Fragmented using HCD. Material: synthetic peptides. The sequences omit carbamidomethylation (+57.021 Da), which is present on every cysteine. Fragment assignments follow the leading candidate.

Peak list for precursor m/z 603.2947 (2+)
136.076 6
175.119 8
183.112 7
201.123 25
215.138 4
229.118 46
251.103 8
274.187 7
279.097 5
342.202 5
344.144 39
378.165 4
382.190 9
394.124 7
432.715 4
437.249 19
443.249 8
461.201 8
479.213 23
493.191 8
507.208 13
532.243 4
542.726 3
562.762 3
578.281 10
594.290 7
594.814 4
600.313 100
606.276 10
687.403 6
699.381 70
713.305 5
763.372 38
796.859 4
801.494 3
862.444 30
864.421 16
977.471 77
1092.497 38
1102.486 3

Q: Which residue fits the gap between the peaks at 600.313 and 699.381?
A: Measured gap 99.068 versus residue mass 99.068: a match to valine (V).

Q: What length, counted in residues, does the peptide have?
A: 9 residues in total.

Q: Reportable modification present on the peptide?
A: No modification to report.

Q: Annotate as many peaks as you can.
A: y1 +R (175.119) | y2 +V (274.187) | y3 +Y (437.249) | y4 +Y (600.313) | y5 +V (699.381) | y6 +Y (862.444) | y7 +D (977.471) | y8 +D (1092.497) | b2 +LD (229.118) | b3 +D (344.144) | b4 +Y (507.208) | b5 +V (606.276) | a2 (201.123) | a4 (479.213) | a5 (578.281) | prec-H2O^2 (594.290) | int DY-CO (251.103) | int DY (279.097) | int DYV (378.165) | int DDY (394.124) | int DDYV (493.191) | immonium Y (136.076)

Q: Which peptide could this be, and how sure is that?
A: LDDYVYYVR
Confidence: very strong, 99%

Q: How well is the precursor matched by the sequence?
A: Error in ppm: -1.3 (calculated m/z 603.2955).

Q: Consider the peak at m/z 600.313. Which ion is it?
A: For m/z 600.313, the assignment is y4: the last 4 residues (YYVR), charge 1+.

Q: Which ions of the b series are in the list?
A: b2, b3, b4 and b5.